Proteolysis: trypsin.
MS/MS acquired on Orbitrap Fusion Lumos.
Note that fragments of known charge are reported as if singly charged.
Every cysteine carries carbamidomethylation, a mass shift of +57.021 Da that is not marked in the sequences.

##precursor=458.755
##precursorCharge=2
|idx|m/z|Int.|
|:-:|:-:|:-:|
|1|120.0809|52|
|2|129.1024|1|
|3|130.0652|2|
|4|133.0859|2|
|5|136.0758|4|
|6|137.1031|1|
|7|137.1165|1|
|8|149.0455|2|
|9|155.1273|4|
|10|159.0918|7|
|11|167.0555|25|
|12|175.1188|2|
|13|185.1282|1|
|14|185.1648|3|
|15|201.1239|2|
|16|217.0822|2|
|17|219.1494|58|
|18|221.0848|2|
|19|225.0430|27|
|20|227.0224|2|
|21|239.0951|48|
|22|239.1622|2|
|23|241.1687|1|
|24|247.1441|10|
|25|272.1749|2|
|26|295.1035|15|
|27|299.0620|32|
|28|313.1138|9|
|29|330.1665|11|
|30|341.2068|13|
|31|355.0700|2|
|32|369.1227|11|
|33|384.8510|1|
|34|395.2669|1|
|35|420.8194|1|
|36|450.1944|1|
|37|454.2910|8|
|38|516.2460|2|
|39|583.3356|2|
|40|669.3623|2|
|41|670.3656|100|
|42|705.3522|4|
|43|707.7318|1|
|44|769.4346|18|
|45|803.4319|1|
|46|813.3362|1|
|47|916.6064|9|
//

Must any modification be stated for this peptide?
Yes, it has a heavy SILAC label on K7.

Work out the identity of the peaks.
y1 = 155.1273 | y2 = 341.2068 | y3 = 454.2910 | y4 = 583.3356 | y5 = 670.3656 | y6 = 769.4346 | b2 = 247.1441 | y1-H2O = 137.1165 | a2 = 219.1494 | SE internal = 217.0822 | SEL internal = 330.1665 | SELW internal = 516.2460 | imm. F = 120.0809 | imm. W = 159.0918

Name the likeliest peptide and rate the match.
FVSELWK[+8.0142]
Certainty: 0.99

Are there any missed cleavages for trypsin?
No missed cleavages.

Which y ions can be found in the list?
y1, y2, y3, y4, y5 and y6.